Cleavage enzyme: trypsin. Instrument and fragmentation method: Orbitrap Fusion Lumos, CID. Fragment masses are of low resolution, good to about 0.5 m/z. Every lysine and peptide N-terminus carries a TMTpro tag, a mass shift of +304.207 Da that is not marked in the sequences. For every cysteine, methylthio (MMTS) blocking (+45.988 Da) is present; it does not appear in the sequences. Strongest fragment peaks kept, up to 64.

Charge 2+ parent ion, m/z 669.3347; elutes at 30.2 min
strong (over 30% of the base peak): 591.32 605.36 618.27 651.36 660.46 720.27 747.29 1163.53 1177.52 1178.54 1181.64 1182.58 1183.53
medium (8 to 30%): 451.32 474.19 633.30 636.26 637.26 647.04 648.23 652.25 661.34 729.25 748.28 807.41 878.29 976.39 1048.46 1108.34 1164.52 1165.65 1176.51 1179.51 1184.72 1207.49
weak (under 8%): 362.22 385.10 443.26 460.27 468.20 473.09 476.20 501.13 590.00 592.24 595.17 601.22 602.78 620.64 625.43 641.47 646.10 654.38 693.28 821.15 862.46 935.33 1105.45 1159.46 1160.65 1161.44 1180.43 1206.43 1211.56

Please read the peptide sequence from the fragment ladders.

The precursor ion (m/z 669.3347, charge 2+) has a neutral mass of 1336.655 Da.

y ions: C-terminus first, starting mass water plus a proton (19.018):
y? 460.27: +441.25 = residues left unassigned
y? 618.27: +158.00 = possibly A + S, or G + T (order not shown)
y? 747.29: +129.02 = E
y? 862.46: +115.17 = D
y? 976.39: +113.93 = N
Difference between MH+ and the last y ion: 361.27 = G with the terminal +304.21

b series read N-terminus first; origin at a proton (1.007):
b1 362.22: +361.21 = G with the terminal +304.21
b2 476.20: +113.98 = N
b3 591.32: +115.12 = D
b4 720.27: +128.95 = E
b5 807.41: +87.14 = S
b6 878.29: +70.88 = A
b7 935.33: +57.04 = G
b8 1048.46: +113.13 = L/I
b9 1163.53: +115.07 = D
How far from the last b ion to MH+ minus water? 156.12 = R

Matched to GNDESAGLDR, 1336.654 Da calc. Caveat: nothing in these steps tells L from I.

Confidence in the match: 0.99
Fragment annotation: b1+ 362.22, y3-H2O+ 385.10, y4-NH3+ 443.26, y4+ 460.27, b2+ 476.20, b3+ 591.32, b3+ isotope 592.24, y6-NH3+ 601.22, y6+ 618.27, prec-H2O++ 660.46, b4+ 720.27, y7-H2O+ 729.25, y7+ 747.29, y7+ isotope 748.28, b5+ 807.41, y8+ 862.46, b6+ 878.29, b7+ 935.33, y9+ 976.39, b8+ 1048.46, b9+ 1163.53, b9+ isotope 1164.52